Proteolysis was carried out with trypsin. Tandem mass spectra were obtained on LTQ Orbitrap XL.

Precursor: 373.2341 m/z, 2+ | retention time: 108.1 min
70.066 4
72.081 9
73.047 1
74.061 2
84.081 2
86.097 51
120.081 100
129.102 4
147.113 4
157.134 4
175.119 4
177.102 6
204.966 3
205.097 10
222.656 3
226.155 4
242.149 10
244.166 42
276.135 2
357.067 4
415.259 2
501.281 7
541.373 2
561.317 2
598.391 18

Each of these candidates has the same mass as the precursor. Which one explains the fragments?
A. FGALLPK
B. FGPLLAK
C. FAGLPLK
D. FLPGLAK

Answer: A (FGALLPK).

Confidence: secure
Fragment matches: 70.066 imm P, 84.081 imm K-NH3, 86.097 imm L/I, 120.081 imm F, 129.102 y1-H2O, 147.113 y1, 177.102 a2, 205.097 b2, 226.155 y2-H2O, 242.149 GAL internal, 244.166 y2, 276.135 b3, 541.373 y5, 598.391 y6